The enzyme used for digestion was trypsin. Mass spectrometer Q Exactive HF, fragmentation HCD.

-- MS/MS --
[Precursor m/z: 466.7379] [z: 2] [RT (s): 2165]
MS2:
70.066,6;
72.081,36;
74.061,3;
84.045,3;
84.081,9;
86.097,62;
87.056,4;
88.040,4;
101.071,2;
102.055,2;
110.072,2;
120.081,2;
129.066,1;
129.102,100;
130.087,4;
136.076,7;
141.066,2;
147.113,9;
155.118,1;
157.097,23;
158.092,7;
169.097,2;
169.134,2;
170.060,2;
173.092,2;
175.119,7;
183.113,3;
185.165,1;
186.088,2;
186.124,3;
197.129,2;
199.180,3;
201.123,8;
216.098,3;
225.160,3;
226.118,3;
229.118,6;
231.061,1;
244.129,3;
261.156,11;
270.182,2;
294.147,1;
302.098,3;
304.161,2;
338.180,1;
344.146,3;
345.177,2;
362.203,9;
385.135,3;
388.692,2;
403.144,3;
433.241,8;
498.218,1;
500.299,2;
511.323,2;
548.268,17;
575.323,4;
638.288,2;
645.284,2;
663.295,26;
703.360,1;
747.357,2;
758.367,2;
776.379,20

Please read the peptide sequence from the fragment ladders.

The precursor appears at m/z 466.7379 with charge 2+; its neutral mass is 931.461 Da.

y-ion series, C-terminus onward, starting at 19.018 (water plus a proton):
y1 147.113: +128.095 = K
y2 261.156: +114.043 = N
y3 362.203: +101.047 = T
y4 433.241: +71.038 = A
y5 548.268: +115.027 = D
y6 663.295: +115.027 = D
y7 776.379: +113.084 = L/I
Gap from the last y ion to MH+: 156.09 = a gap that fits R, or G + V (order open)

b series | from N-terminus | start H+ (1.007):
b 157.097: +156.090 = a gap that fits R, or G + V (order open)
b 270.182: +113.085 = L/I

These singly charged ions give only part of the sequence: <156.090>LDDATNK. Leu and Ile weigh the same, so both are written L.

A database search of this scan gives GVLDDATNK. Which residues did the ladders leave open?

156.090: GV, 156.090 by calculation
Whole peptide: calculated 931.461 Da, measured 931.461.

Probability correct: 99%
Peaks accounted for: immonium V 72.081, immonium T 74.061, immonium K-NH3 84.081, immonium L/I 86.097, immonium N 87.056, immonium D 88.040, a2 129.102, y1-NH3 130.087, y1 147.113, b2 157.097, internal AT 173.092, internal LD-CO 201.123, internal TN 216.098, internal LD 229.118, internal DD 231.061, y2-NH3 244.129, y2 261.156, b3 270.182, internal DDA 302.098, internal LDD 344.146, y3-NH3 345.177, y3 362.203, y7++ 388.692, internal DDAT 403.144, y4 433.241, y5 548.268, y6-H2O 645.284, y6 663.295, y7-H2O 758.367, y7 776.379